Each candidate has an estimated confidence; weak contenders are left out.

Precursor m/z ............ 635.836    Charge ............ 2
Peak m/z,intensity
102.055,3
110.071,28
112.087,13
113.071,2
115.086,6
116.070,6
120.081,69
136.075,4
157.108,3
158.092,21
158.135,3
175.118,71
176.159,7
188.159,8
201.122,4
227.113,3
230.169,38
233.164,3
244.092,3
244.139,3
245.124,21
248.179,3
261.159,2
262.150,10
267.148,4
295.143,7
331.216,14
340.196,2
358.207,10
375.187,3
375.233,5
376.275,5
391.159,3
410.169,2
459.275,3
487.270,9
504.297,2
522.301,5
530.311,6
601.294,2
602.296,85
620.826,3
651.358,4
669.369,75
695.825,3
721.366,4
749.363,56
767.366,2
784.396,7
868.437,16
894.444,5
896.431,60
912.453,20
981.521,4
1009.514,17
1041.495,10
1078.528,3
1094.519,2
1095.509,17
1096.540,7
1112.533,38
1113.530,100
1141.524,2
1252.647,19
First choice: [+229.1629]-EQDFFLSR
Probability correct: 99%
Competing matches: -
PTMs: a TMT 6/10/11-plex tag on the N-terminus
Elemental formula: C55[13C]4H88N13[15N]O17
Monoisotopic mass: 1269.6556 Da
Protein: Acyl-coenzyme A oxidase (NEMVEDRAFT_v1g170851, A7SI32)
Position in protein: 49-56
Residues whose order the peaks leave open: none
Peak labels:
b3	602.296
y5	669.369
y1	175.118
immonium F	120.081
b5	896.431
b4	749.363
intact tag	230.169
y1-NH3	158.092
y2-NH3	245.124
y7	912.453
b6	1009.514
a5	868.437
a1	331.216
immonium R-NH3	112.087
y3-NH3	358.207
y2	262.150
b2	487.270
y6	784.396
b7	1096.540
internal-FF	295.143
y4	522.301
y3	375.233
y7-H2O	894.444
a4	721.366
y5-H2O	651.358
internal-LS	201.122
a6	981.521
internal-FF-CO	267.148
internal-QD	244.092
internal-FL-CO	233.164
a2	459.275
y1-H2O	157.108
y2-H2O	244.139
b7-H2O	1078.528
immonium E	102.055
internal-QDF	391.159
internal-DFF	410.169
y6-NH3	767.366
internal-FL	261.159

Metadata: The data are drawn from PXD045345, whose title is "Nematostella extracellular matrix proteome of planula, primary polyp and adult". The sample is from Nematostella vectensis. Experimental condition: material: decellularized mesoglea (extracellular matrix). Digestion protease: trypsin. Spectrometer: Q Exactive.